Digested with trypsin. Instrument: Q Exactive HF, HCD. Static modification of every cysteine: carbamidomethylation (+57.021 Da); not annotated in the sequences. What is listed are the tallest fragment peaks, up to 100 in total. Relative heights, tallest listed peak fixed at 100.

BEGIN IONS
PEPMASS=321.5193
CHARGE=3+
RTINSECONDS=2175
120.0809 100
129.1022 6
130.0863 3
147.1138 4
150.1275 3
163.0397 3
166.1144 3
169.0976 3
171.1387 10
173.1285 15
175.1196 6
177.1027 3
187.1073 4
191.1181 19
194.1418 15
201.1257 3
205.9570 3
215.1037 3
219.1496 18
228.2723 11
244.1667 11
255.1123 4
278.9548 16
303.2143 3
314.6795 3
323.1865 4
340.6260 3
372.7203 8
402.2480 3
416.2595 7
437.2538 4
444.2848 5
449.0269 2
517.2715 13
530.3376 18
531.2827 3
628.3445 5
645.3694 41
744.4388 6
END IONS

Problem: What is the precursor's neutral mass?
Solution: (m/z − 1.00728) × 3 = 961.536 Da.

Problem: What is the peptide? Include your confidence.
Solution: AFVDNIRK - 99%

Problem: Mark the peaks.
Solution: y1 = 147.1138, y2 = 303.2143, y4 = 530.3376, y5 = 645.3694, y5++ = 323.1865, y6 = 744.4388, y6++ = 372.7203, y1-H2O = 129.1022, y1-NH3 = 130.0863, y5-NH3 = 628.3445, y5-NH3++ = 314.6795, y7-H2O++ = 437.2538, a2 = 191.1181, int. VD-CO = 187.1073, int. VD = 215.1037, Imm-F = 120.0809

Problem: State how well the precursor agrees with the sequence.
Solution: The mass error is +1.6 ppm, as the calculated m/z is 321.5188.

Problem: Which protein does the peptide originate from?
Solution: Glutathione S-transferase 1-like isoform X3 (LOC112460054, A0A6J1QER2, Temnothorax curvispinosus), residues 386 to 393; it is shared, with other genes numbering 1.

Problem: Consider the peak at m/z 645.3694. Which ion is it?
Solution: The m/z 645.3694 peak is y5, meaning the last 5 residues (DNIRK), charge 1+.